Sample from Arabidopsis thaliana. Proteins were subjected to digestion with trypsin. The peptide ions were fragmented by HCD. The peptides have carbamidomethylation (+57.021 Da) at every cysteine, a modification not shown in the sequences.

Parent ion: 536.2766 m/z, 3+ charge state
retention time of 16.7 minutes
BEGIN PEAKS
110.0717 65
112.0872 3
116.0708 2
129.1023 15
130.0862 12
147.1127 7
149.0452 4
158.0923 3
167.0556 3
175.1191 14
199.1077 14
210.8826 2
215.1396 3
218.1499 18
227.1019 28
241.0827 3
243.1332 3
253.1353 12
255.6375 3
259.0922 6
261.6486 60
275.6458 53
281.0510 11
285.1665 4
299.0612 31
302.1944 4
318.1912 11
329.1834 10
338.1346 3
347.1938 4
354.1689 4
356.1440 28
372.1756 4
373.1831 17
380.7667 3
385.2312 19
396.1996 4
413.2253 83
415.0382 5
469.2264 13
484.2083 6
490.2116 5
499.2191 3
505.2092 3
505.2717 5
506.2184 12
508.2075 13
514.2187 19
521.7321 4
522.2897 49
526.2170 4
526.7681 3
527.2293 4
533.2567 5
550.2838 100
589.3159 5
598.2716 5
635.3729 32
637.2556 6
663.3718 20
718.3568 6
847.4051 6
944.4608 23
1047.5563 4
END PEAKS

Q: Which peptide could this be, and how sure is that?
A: RAGQHIPEELEEAK (confident, 99%)

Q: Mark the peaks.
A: b5 (550.2838), b4 (413.2253), Imm-H (110.0717), b5^2 (275.6458), a5 (522.2897), a6 (635.3729), int PEE (356.1440), int PE (227.1019), y8 (944.4608), b6 (663.3718), a4 (385.2312), y2 (218.1499), y1-H2O (129.1023), int PE-CO (199.1077), int IPEE (469.2264), y1-NH3 (130.0862), y3-H2O (329.1834), y1 (147.1127), y6 (718.3568), y7 (847.4051), int EE (259.0922), b5-NH3 (533.2567), int PEELE (598.2716), y5 (589.3159), b3 (285.1665), int EEL-H2O (354.1689), b4-NH3 (396.1996), int EEL (372.1756), y3 (347.1938), int EE-H2O (241.0827), int EL (243.1332), int EL-CO (215.1396), int PEE-H2O (338.1346), Imm-R-NH3 (112.0872)

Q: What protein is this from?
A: Oleosin 5 (At3g01570, Q9SS98), residues 116 to 129.